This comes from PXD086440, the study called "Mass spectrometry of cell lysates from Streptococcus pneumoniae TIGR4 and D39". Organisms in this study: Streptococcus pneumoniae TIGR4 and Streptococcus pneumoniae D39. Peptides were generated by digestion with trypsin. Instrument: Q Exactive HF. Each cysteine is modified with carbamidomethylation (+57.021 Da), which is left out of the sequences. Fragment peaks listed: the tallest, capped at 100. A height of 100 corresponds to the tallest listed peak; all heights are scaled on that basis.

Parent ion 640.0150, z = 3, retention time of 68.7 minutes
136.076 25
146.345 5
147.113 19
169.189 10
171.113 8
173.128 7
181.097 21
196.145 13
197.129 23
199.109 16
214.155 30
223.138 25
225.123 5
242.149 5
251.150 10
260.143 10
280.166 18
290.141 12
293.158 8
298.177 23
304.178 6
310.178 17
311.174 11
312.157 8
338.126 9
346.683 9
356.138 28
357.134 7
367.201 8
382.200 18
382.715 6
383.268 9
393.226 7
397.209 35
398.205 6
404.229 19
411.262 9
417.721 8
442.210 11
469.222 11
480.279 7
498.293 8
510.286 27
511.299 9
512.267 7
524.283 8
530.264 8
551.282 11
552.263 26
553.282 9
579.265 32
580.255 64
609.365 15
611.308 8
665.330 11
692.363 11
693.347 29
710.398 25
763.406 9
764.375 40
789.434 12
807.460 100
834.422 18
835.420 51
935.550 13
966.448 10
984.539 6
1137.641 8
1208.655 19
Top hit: QLSMHIAAMKPTVLSYK
Probability: 0.50
Also possible: QISMHIAAMKPTVLSYK - 0.50
The sequence fits with Ile and with Leu.
Neutral mass: 1917.023 Da
Peaks accounted for (first sequence):
  136.076 imm(Y)
  147.113 y1
  199.109 y3++
  214.155 a2
  225.123 b2-NH3
  242.149 b2
  251.150 int(HI)
  260.143 int(MK)
  280.166 int(PTV-H2O)
  290.141 b5-H2O++
  298.177 int(PTV)
  310.178 y2
  311.174 b3-H2O
  312.157 b3-NH3
  338.126 int(SMH-H2O)
  346.683 b6-H2O++
  356.138 int(SMH)
  382.200 b7-H2O++
  393.226 int(HIAA)
  397.209 y3
  404.229 y7++
  411.262 int(PTVL)
  417.721 b8-H2O++
  442.210 b4-H2O
  469.222 int(LSMH)
  498.293 int(PTVLS)
  510.286 y4
  579.265 b5-H2O
  580.255 b5-NH3
  609.365 y5
  692.363 b6-H2O
  693.347 b6-NH3
  710.398 y6
  763.406 b7-H2O
  764.375 b7-NH3
  807.460 y7
  834.422 b8-H2O
  835.420 b8-NH3
  935.550 y8
  966.448 b9-NH3
  1137.641 y10
  1208.655 y11